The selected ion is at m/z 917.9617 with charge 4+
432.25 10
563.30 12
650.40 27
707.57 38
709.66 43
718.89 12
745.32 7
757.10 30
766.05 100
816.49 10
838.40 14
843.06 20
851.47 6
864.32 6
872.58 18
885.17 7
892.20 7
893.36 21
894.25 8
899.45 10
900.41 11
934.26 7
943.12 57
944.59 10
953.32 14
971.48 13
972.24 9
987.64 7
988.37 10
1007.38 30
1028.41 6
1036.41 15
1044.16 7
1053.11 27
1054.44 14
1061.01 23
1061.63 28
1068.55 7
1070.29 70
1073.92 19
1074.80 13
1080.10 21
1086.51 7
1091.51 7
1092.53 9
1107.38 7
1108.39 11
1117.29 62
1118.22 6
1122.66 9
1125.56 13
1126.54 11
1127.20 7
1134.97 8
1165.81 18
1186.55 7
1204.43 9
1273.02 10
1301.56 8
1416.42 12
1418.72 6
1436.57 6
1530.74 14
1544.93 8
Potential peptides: {"FTQAGSEVSALLGRIPSAVGYQPTLATDMGSMQER": "99%"}
Theoretical neutral mass: 3667.7974 Da; Mass error: +5.5 ppm; Intensity explained: 59%; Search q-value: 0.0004; Measured neutral mass: 3667.818 Da; Order taken from the database: F1-L11, L12-R14, P16-G20, T24-L25, Q33-R35
Ions assigned: y3 at 432.25; y4 at 563.30; y5 at 650.40; y6 at 707.57; b14^2 at 709.66; y13^2 at 718.89; b15^2 at 766.05; y7 at 838.40; b18^2 or y16^2 at 893.36; y8 at 953.32; b20^2 at 971.48; y9-H2O at 1036.41; b21-H2O^2 at 1044.16; b21^2 at 1053.11; y9 at 1054.44; y20-H2O^2 at 1061.01; y20^2 at 1070.29; b11 at 1091.51; y10-H2O at 1107.38; y10-NH3 or b22-H2O^2 at 1108.39; b22^2 at 1117.29; y10 at 1125.56; b23^2 at 1165.81; b12-H2O at 1186.55; b12 or y22^2 at 1204.43; b25^2 at 1273.02; b28^2 or y27-H2O^2 at 1416.42; y13-H2O at 1418.72; y13 at 1436.57; b31-H2O^2 at 1544.93

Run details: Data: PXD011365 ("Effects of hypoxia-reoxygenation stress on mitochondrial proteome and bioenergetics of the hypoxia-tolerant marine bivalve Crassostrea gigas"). Sampled organism(s): Magallana gigas. Digestion of the proteins employed trypsin. MS2 fragmentation method: CID. Low-resolution MS/MS; allow 0.5 m/z on fragment masses.